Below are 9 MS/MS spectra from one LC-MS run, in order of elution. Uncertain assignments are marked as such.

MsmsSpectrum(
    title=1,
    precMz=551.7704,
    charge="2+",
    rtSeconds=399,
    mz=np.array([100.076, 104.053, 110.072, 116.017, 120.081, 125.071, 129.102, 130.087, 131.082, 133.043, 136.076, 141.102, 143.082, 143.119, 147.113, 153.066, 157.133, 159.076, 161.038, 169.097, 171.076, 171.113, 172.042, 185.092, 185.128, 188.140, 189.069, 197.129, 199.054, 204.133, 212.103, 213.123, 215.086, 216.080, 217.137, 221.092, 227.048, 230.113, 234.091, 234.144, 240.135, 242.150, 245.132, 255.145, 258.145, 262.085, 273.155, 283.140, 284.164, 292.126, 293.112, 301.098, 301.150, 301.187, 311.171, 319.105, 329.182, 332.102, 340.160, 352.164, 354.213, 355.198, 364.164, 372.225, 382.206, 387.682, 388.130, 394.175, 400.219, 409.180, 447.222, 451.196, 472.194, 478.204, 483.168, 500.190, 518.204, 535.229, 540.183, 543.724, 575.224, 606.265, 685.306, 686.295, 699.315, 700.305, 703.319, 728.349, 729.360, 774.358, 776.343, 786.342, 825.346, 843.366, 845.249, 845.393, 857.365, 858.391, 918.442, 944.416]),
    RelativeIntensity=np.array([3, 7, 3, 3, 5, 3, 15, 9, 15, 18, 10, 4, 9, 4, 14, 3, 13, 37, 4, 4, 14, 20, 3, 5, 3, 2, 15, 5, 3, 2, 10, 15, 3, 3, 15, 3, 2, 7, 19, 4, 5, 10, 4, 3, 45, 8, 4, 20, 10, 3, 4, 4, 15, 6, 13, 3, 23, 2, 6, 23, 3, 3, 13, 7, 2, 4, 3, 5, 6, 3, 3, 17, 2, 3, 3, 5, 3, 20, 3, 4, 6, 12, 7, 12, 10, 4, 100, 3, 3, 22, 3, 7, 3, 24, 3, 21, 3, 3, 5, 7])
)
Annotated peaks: 147.113 -> y_1; 204.133 -> y_2; 364.164 -> y_3; 478.204 -> y_4; 535.229 -> y_5; 606.265 -> y_6; 703.319 -> y_7; 352.164 -> y_7 2+; 774.358 -> y_8; 387.682 -> y_8 2+; 845.393 -> y_9; 159.076 -> b_2; 258.145 -> b_3; 329.182 -> b_4; 400.219 -> b_5; 129.102 -> y_1-H2O; 130.087 -> y_1-NH3; 518.204 -> y_5-NH3; 686.295 -> y_7-NH3; 240.135 -> b_3-H2O; 311.171 -> b_4-H2O; 382.206 -> b_5-H2O; 131.082 -> a_2; 301.187 -> a_4; 372.225 -> a_5; 141.102 -> int AP-CO; 143.082 -> int AA; 143.119 -> int AV-CO; 169.097 -> int AP; 171.113 -> int AV; 242.150 -> int AVA; 332.102 -> int GNC[Carbamidomethyl]; 340.160 -> int PAGN; 500.190 -> int PAGNC[Carbamidomethyl]; 133.043 -> Imm-C(cam)
Assignment: SAVAAPAGNC[Carbamidomethyl]GK
Chance of being right: 99%
Runners-up: n/a
Formula: C44H75N15O16S
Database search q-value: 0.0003
Protein's organism: Chlamydomonas reinhardtii

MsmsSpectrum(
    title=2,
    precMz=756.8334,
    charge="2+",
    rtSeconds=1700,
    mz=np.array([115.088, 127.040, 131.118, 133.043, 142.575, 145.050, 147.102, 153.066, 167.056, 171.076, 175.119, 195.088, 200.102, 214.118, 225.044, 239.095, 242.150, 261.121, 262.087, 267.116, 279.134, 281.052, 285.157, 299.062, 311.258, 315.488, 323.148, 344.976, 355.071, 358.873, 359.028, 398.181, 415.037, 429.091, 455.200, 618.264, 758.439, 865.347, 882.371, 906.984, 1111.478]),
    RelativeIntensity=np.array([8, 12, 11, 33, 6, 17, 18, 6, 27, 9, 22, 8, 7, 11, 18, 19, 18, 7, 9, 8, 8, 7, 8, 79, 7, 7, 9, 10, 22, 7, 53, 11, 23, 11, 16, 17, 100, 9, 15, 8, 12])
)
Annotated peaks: 261.121 -> y_2; 398.181 -> y_3; 455.200 -> y_4; 618.264 -> y_5; 882.371 -> y_7; 1111.478 -> y_9; 242.150 -> b_3; 865.347 -> y_7-NH3; 133.043 -> Imm-C(cam)
Assignment: AGLC[Carbamidomethyl]TQTYYGHQN
Chance of being right: 90%
Runners-up: n/a
Formula: C64H93N19O22S
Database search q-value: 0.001
Protein's organism: Chlamydomonas reinhardtii

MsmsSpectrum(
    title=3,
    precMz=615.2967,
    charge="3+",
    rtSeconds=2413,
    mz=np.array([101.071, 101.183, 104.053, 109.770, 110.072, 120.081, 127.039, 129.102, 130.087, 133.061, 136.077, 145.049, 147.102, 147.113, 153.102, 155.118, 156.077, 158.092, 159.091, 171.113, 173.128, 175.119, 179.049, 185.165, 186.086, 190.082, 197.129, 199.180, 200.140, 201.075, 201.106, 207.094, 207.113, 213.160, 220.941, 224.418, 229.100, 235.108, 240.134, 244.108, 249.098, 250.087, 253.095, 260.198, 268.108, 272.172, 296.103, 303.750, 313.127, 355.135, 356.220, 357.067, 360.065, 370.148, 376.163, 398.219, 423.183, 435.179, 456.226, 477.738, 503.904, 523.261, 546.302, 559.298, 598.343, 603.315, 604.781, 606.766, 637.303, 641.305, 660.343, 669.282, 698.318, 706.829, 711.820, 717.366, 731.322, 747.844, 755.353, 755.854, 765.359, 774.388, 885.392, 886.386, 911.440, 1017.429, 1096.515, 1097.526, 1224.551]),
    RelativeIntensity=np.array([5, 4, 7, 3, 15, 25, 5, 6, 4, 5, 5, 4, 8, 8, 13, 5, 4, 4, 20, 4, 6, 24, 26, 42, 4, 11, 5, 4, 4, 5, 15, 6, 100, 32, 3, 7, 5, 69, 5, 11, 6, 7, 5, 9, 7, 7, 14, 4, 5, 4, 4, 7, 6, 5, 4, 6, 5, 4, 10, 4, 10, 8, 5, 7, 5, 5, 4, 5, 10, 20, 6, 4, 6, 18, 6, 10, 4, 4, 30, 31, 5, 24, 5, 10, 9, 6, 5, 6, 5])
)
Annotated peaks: 175.119 -> y_1; 546.302 -> y_6; 603.315 -> y_7; 660.343 -> y_8; 717.366 -> y_9; 774.388 -> y_10; 911.440 -> y_11; 456.226 -> y_11 2+; 1096.515 -> y_13; 641.305 -> y_15 2+; 706.829 -> y_16 2+; 755.353 -> y_17 2+; 503.904 -> y_17 3+; 235.108 -> b_2; 158.092 -> y_1-NH3; 698.318 -> y_16-NH3 2+; 207.113 -> a_2; 171.113 -> int GL; 186.086 -> int GQ; 197.129 -> int VP; 201.106 -> int PM-CO; 229.100 -> int PM; 101.071 -> Imm-Q; 104.053 -> Imm-M; 110.072 -> Imm-H; 120.081 -> Imm-F; 755.854 -> y_17 2+ M+1; 1097.526 -> y_13 M+1
Assignment: SFVPMGQGQHGGGGSGGGLR selected as M+1
Chance of being right: 99%
Runners-up: n/a
Formula: C76H119N27O25S
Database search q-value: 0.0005
Protein's organism: Chlamydomonas reinhardtii

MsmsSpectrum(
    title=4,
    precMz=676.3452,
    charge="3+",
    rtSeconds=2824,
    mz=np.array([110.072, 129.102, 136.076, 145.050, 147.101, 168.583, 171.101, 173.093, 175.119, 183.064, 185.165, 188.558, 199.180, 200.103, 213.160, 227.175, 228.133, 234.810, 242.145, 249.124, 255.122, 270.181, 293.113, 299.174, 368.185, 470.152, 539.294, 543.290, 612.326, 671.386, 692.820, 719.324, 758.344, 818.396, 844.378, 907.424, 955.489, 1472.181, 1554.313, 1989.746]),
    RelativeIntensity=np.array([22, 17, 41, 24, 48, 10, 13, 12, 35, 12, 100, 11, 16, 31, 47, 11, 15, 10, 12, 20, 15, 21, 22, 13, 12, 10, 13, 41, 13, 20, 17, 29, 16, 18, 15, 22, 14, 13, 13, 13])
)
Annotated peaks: 175.119 -> y_1; 719.324 -> y_7; 818.396 -> y_8; 692.820 -> y_13 2+; 758.344 -> y_14 2+; 907.424 -> y_18 2+; 213.160 -> b_2; 270.181 -> b_3; 185.165 -> a_2; 200.103 -> int GAA; 228.133 -> int VGA; 110.072 -> Imm-H
Assignment: IVGAAVMADDKHVAAASEDR selected as M+1
Chance of being right: 90%
Runners-up: n/a
Formula: C84H140N26O30S
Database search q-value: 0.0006
Protein's organism: Chlamydomonas reinhardtii

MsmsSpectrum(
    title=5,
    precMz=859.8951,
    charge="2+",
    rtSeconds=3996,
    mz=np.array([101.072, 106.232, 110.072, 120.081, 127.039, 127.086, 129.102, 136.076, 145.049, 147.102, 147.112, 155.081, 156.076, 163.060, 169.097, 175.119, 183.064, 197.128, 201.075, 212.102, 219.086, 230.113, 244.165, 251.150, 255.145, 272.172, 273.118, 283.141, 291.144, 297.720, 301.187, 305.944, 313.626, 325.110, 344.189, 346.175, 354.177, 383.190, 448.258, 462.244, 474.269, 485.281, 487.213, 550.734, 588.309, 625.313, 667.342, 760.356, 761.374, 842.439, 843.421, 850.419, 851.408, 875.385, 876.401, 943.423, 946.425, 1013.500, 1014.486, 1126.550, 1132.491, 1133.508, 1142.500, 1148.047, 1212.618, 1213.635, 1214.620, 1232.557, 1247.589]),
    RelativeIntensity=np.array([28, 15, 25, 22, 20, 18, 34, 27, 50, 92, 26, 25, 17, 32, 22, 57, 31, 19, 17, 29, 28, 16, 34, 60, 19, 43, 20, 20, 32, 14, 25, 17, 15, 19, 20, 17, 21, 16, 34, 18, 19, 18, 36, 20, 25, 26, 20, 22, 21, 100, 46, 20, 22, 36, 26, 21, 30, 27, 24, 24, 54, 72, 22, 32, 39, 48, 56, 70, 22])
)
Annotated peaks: 175.119 -> y_1; 272.172 -> y_2; 588.309 -> y_6; 760.356 -> y_8; 875.385 -> y_9; 946.425 -> y_10; 1132.491 -> y_11; 487.213 -> b_6; 255.145 -> y_2-NH3
Assignment: DSAGGVVWADGDSAGTPR selected as M+1
Chance of being right: 90%
Runners-up: n/a
Formula: C71H108N22O28
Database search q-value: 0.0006
Protein's organism: Chlamydomonas reinhardtii

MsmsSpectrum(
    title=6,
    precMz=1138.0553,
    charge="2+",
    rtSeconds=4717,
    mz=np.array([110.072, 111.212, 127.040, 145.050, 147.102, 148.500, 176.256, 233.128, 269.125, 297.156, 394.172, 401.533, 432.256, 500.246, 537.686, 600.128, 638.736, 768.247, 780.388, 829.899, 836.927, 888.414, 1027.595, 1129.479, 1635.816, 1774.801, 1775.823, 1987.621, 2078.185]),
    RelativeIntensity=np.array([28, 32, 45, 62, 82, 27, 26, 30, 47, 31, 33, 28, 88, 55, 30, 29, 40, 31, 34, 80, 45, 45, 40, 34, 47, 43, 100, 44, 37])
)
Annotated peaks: 432.256 -> y_4; 500.246 -> b_6; 297.156 -> b_4-H2O
Assignment: AGSVNAPGGGVEASSGSATGLDGSLR selected as M+1
Chance of being right: 60%
Runners-up: something else (40%)

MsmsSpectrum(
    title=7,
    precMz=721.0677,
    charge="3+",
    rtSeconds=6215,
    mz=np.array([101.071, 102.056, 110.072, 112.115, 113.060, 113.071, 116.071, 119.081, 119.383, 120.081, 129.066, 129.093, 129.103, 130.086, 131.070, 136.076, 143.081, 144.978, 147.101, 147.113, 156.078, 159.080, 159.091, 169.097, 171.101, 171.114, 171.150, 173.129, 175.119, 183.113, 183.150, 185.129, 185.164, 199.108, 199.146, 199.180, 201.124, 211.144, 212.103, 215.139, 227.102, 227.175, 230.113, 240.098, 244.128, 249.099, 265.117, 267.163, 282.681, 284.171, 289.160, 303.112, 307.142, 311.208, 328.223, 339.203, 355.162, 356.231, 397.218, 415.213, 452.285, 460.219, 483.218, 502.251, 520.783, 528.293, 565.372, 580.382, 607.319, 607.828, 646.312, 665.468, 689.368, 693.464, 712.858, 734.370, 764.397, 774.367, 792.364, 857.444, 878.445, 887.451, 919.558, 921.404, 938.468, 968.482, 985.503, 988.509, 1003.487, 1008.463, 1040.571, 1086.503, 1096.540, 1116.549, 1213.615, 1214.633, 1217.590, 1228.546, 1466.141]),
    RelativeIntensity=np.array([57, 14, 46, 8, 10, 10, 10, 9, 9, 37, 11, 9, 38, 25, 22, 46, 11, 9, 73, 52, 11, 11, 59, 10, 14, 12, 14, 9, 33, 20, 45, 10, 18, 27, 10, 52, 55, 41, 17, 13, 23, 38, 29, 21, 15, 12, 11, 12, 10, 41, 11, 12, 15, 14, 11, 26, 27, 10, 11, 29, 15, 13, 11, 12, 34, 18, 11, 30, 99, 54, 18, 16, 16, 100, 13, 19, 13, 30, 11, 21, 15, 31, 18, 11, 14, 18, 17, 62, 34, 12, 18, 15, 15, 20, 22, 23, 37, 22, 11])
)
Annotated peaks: 147.113 -> y_1; 284.171 -> y_2; 415.213 -> y_3; 528.293 -> y_4; 857.444 -> y_7; 985.503 -> y_8; 734.370 -> y_12 2+; 580.382 -> b_6; 693.464 -> b_7; 919.558 -> b_9; 129.103 -> y_1-H2O; 130.086 -> y_1-NH3; 968.482 -> y_8-NH3; 1096.540 -> y_9-NH3; 169.097 -> b_4-NH3 2+; 665.468 -> a_7; 101.071 -> Imm-Q; 102.056 -> Imm-E; 110.072 -> Imm-H
Assignment: KPAGILLPEQQQDTLLMHK selected as M+1
Chance of being right: 99%
Runners-up: n/a
Formula: C96H162N26O28S
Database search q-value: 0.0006
Protein's organism: Chlamydomonas reinhardtii

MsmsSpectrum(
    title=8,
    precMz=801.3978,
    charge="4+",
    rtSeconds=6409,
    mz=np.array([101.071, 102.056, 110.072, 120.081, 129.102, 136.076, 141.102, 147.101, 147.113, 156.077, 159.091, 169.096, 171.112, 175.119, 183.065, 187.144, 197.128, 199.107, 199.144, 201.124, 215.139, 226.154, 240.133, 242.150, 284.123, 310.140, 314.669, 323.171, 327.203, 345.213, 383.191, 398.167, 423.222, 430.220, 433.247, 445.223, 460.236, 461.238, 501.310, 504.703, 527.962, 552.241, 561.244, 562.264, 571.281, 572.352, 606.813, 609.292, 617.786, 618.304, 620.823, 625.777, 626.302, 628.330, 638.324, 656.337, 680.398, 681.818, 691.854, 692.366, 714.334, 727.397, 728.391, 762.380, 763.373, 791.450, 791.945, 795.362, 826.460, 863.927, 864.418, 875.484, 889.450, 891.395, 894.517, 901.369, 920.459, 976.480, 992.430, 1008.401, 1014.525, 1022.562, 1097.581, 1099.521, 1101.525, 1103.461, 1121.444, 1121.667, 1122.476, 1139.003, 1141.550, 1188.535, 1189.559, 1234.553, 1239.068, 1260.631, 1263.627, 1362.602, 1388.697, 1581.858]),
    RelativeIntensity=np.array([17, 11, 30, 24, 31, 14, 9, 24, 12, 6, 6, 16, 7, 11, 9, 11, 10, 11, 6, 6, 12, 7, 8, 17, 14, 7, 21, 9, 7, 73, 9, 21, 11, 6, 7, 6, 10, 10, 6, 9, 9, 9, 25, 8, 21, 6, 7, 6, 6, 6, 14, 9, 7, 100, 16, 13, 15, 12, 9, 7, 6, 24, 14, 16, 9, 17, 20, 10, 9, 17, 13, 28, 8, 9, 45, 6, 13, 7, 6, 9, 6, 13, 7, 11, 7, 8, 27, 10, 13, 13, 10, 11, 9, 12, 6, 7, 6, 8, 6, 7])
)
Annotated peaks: 147.113 -> y_1; 345.213 -> y_3; 460.236 -> y_4; 628.330 -> y_6; 314.669 -> y_6 2+; 727.397 -> y_7; 826.460 -> y_8; 1097.581 -> y_11; 1260.631 -> y_12; 763.373 -> y_15 2+; 863.927 -> y_18 2+; 920.459 -> y_19 2+; 891.395 -> b_10; 992.430 -> b_11; 561.244 -> b_12 2+; 1234.553 -> b_13; 617.786 -> b_13 2+; 1362.602 -> b_14; 681.818 -> b_14 2+; 1139.003 -> b_24 2+; 1188.535 -> b_25 2+; 129.102 -> y_1-H2O; 327.203 -> y_3-H2O; 1022.562 -> y_10-H2O; 1103.461 -> b_12-H2O; 552.241 -> b_12-H2O 2+; 284.123 -> int PAD; 383.191 -> int VPAD; 101.071 -> Imm-Q; 102.056 -> Imm-E; 110.072 -> Imm-H; 136.076 -> Imm-Y
Assignment: LPGAHGEGGDTELQLGSGGHAYGDVVVPADPTK selected as M+1
Chance of being right: 98%
Runners-up: n/a
Formula: C138H213N39O49
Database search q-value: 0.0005
Protein's organism: Chlamydomonas reinhardtii

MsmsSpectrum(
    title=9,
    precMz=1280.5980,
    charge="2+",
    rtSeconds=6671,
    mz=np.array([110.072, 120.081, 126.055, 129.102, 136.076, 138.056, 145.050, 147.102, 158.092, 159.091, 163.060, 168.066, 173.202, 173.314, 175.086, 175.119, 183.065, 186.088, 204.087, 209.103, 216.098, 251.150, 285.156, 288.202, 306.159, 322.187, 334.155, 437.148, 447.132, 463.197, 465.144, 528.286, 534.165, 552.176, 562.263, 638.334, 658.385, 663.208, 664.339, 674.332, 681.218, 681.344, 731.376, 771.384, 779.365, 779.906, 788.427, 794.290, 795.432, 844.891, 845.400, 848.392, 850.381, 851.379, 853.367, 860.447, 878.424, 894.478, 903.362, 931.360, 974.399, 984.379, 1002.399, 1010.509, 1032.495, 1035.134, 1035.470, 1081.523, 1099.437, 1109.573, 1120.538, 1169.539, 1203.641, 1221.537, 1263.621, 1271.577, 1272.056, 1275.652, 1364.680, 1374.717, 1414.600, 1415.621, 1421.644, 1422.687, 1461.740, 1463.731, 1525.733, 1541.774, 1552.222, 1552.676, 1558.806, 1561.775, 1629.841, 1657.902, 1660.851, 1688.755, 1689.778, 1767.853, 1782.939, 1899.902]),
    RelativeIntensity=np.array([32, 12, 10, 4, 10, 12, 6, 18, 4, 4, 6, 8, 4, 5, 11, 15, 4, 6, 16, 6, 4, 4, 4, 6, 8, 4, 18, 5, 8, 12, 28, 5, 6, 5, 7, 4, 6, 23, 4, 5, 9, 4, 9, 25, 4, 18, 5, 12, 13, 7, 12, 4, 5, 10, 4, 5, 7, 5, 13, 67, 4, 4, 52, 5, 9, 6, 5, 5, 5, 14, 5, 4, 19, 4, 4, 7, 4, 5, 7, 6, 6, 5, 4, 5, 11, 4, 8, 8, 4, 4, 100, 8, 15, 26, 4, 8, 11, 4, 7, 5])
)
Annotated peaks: 175.119 -> y_1; 288.202 -> y_2; 674.332 -> y_5; 771.384 -> y_6; 1109.573 -> y_10; 1461.740 -> y_14; 731.376 -> y_14 2+; 1558.806 -> y_15; 779.906 -> y_15 2+; 1629.841 -> y_16; 465.144 -> b_4; 552.176 -> b_5; 681.218 -> b_6; 931.360 -> b_8; 1002.399 -> b_9; 158.092 -> y_1-NH3; 1541.774 -> y_15-NH3; 447.132 -> b_4-H2O; 534.165 -> b_5-H2O; 663.208 -> b_6-H2O; 984.379 -> b_9-H2O; 437.148 -> a_4; 903.362 -> a_8; 974.399 -> a_9; 209.103 -> int HA; 251.150 -> int IH; 322.187 -> int IHA; 110.072 -> Imm-H; 136.076 -> Imm-Y
Assignment: C[Pyro-carbamidomethyl]GTYSEIHAPPPGTPGALPPC[Carbamidomethyl]ELR
Chance of being right: 70%
Runners-up: something else (30%)

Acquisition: Sample organism: Chlamydomonas reinhardtii. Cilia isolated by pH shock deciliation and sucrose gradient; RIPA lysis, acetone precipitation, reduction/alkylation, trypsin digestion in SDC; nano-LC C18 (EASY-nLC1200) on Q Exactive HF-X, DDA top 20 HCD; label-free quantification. Sample details: strain: 21gr (CC-1690, mt+); genotype: wild type; material: cilia. Digestion was done with trypsin. MS2 fragmentation method: HCD.